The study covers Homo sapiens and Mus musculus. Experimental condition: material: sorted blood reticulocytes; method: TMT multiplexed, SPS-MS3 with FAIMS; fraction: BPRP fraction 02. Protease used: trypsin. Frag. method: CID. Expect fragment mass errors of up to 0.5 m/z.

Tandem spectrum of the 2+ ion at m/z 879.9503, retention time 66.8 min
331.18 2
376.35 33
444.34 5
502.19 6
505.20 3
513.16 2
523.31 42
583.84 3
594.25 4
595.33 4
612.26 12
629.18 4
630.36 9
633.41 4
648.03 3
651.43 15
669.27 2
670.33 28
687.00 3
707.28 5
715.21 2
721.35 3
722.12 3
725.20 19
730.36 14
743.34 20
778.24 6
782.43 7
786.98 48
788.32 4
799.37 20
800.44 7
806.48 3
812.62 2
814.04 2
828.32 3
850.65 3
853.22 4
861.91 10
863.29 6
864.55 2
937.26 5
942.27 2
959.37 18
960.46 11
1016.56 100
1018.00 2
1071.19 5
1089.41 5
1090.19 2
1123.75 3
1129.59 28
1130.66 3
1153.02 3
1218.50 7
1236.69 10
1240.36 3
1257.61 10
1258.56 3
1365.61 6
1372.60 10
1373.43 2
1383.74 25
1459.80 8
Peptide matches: {"SVLSDQLGC[Carbamidomethyl]EFFK[TMT6plex]": "almost certain, 99%"}
Theoretical neutral mass: 1757.8861 Da | Precursor error: -0.0 ppm | Intensity explained: 75% | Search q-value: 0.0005
Fragment ions: {"y1": 376.35, "b5": 502.19, "y2": 523.31, "b6-H2O": 612.26, "b6": 630.36, "y3": 670.33, "y9^2": 687.00, "b7-H2O": 725.20, "y10^2": 730.36, "b7": 743.34, "y11^2": 786.98, "y4": 799.37, "y5": 959.37, "y6": 1016.56, "b10": 1089.41, "y7": 1129.59, "y7 13C": 1130.66, "b11-H2O": 1218.50, "b11": 1236.69, "y8": 1257.61, "y8 13C": 1258.56, "b12-H2O": 1365.61, "y9": 1372.60, "y9 13C": 1373.43, "b12": 1383.74, "y10": 1459.80}